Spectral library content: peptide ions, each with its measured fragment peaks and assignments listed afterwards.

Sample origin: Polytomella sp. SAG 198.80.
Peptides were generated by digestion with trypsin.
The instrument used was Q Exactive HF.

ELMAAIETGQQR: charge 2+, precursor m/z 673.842
129.102 7
147.113 6
202.083 5
215.139 10 a2
243.134 9 b2
262.086 6
275.171 5
290.081 11
341.145 5
356.164 10 b3-18
372.225 26
374.173 4 b3
427.201 5 b4-18
471.238 5
473.272 5
488.257 8 y4
493.163 5
552.248 5
576.294 7
584.230 6
586.783 21
589.306 31 y5
593.289 21
602.251 8
619.269 7
630.250 7
640.400 11
648.258 8
663.269 8
689.330 13
700.332 12 y6-18
706.365 9
718.348 71 y6
732.344 10
773.400 17
777.419 17
798.294 5
814.392 8
816.315 25
820.343 16
831.430 88 y7
844.446 12
851.540 5
876.462 5
880.540 5
885.407 9
895.351 6
902.468 100 y8
913.368 8
915.388 23
932.445 7
941.476 27
960.493 40
973.504 92 y9
984.404 17
1016.508 7
1032.529 6
1043.471 17
1059.556 16
1073.568 49
1075.453 23
1085.459 7
1104.540 59 y10
1172.559 60 b11
Confidence in the match: high